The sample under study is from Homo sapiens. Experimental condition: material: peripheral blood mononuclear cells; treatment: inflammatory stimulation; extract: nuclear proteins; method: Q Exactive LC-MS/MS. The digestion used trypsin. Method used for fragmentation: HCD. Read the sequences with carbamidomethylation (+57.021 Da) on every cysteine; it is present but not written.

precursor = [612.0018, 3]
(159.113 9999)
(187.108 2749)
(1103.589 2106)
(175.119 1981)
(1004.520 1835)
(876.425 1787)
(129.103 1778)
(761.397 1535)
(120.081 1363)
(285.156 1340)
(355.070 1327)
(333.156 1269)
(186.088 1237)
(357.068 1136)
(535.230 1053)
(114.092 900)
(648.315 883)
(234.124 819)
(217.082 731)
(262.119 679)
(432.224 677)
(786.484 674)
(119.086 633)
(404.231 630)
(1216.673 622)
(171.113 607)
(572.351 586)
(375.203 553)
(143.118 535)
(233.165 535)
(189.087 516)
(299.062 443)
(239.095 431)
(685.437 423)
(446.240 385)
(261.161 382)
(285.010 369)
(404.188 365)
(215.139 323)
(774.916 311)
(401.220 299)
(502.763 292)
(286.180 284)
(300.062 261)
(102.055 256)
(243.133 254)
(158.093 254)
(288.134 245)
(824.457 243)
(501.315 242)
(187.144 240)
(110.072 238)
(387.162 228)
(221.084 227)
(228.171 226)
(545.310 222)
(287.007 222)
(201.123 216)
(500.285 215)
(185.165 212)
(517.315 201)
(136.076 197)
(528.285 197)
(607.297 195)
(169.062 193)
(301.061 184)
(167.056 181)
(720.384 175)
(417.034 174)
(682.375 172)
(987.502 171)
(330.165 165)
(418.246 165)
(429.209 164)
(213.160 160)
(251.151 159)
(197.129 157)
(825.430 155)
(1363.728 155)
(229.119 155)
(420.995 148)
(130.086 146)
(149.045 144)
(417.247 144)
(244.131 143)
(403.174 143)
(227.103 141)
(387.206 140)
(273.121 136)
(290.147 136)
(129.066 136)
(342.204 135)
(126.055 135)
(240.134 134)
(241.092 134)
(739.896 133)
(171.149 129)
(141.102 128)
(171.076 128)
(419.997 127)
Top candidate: SVVANFIVKDLLMNDR (prob. 0.99)
Mods: none; Formula: C81H136N22O24S; Precursor error: +0.9 ppm; Bond coverage: 13 of 15; From protein: Sister chromatid cohesion protein PDS5 homolog A (PDS5A, Q29RF7); Protein positions: 797-812; Protein's organism: Homo sapiens; Observed mass: 1832.984 Da
Ions assigned: [(120.08, "F immonium"), (143.12, "VA-28 internal"), (158.09, "y1-17"), (159.11, "a2"), (171.11, "VA internal"), (175.12, "y1"), (185.17, "IV-28 internal"), (186.09, "AN internal"), (187.11, "b2"), (201.12, "DL-28 internal"), (213.16, "IV internal"), (228.17, "VK internal"), (229.12, "DL internal"), (233.17, "FI-28 internal"), (234.12, "NF-28 internal"), (244.13, "KD internal"), (261.16, "FI internal"), (262.12, "NF internal"), (273.12, "y2-17"), (285.16, "VAN internal"), (290.15, "y2"), (333.16, "ANF internal"), (342.20, "DLL internal"), (375.20, "NFI internal"), (387.16, "y3-17"), (404.19, "y3"), (432.22, "VANF internal"), (446.24, "ANFI internal"), (502.76, "y8(2+)"), (535.23, "y4"), (648.32, "y5"), (682.38, "y11(2+)"), (761.40, "y6"), (774.92, "y13(2+)"), (876.43, "y7"), (987.50, "y8-17"), (1004.52, "y8"), (1103.59, "y9"), (1216.67, "y10")]